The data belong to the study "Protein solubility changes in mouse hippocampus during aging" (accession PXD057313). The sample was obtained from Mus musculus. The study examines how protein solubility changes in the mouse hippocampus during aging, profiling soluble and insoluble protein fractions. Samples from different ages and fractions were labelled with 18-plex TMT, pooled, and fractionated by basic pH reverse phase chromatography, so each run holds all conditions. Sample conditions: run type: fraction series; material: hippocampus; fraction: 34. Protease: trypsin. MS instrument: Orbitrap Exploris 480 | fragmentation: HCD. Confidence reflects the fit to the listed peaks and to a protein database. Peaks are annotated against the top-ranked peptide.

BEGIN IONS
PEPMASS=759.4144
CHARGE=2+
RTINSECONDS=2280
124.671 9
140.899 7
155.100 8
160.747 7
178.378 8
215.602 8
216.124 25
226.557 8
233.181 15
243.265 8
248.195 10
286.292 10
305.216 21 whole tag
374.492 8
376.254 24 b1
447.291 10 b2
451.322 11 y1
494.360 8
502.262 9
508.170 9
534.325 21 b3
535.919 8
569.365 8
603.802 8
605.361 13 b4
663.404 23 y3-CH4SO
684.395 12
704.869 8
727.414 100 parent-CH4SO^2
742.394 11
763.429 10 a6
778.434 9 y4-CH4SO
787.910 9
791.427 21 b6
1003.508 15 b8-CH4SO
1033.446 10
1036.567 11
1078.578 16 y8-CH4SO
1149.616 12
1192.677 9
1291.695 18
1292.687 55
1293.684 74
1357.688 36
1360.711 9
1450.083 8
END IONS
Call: (+304.21)-AASAADM(+15.99)EK(+304.21)
Chance of being right: 90%
Close rivals: n/a
Modifications: a TMTpro tag on the N-terminus, oxidation on M7 and a TMTpro tag on K9
Theoretical neutral mass: 1516.8052 Da
Precursor error: +5.9 ppm
Matched intensity: 39%
Backbone bonds with an ion: 6 of 8
Protein: Brain-enriched guanylate kinase-associated (Begain, F8WIG2)
Location: 14-22
Measured neutral mass: 1516.814 Da
Order taken from the database: A5-D6, M7-E8